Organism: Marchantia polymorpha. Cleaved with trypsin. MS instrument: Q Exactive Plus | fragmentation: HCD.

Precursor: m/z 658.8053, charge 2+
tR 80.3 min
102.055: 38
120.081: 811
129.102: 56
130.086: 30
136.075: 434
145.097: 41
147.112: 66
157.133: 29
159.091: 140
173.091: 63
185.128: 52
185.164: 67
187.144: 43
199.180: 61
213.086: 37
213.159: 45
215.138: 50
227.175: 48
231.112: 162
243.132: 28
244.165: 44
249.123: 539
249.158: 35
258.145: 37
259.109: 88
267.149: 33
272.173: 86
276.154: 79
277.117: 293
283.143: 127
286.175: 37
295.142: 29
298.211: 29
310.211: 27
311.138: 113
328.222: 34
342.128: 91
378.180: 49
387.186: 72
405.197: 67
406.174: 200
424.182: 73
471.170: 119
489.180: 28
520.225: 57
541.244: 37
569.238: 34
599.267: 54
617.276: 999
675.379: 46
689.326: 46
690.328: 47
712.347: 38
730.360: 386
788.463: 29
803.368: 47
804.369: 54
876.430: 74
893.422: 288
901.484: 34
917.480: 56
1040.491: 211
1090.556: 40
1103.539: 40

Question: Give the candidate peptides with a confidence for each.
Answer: EFFYLPDEEK (99%)

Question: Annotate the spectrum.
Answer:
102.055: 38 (a1)
120.081: 811 (imm. F)
129.102: 56 (y1-18)
130.086: 30 (y1-17)
136.075: 434 (imm. Y)
145.097: 41 (?)
147.112: 66 (y1)
157.133: 29 (?)
159.091: 140 (?)
173.091: 63 (?)
185.128: 52 (?)
185.164: 67 (?)
187.144: 43 (?)
199.180: 61 (?)
213.086: 37 (PD internal)
213.159: 45 (?)
215.138: 50 (?)
227.175: 48 (?)
231.112: 162 (?)
243.132: 28 (?)
244.165: 44 (?)
249.123: 539 (a2)
249.158: 35 (?)
258.145: 37 (y2-18)
259.109: 88 (b2-18)
267.149: 33 (FF-28 internal)
272.173: 86 (?)
276.154: 79 (y2)
277.117: 293 (b2)
283.143: 127 (FY-28 internal)
286.175: 37 (?)
295.142: 29 (FF internal)
298.211: 29 (?)
310.211: 27 (?)
311.138: 113 (FY internal)
328.222: 34 (?)
342.128: 91 (PDE internal)
378.180: 49 (?)
387.186: 72 (y3-18)
405.197: 67 (y3)
406.174: 200 (b3-18)
424.182: 73 (b3)
471.170: 119 (PDEE internal)
489.180: 28 (?)
520.225: 57 (y4)
541.244: 37 (?)
569.238: 34 (b4-18)
599.267: 54 (y5-18)
617.276: 999 (y5)
675.379: 46 (?)
689.326: 46 (?)
690.328: 47 (?)
712.347: 38 (y6-18)
730.360: 386 (y6)
788.463: 29 (?)
803.368: 47 (?)
804.369: 54 (?)
876.430: 74 (?)
893.422: 288 (y7)
901.484: 34 (?)
917.480: 56 (?)
1040.491: 211 (y8)
1090.556: 40 (?)
1103.539: 40 (?)

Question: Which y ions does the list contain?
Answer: y1, y2, y3, y4, y5, y6, y7 and y8.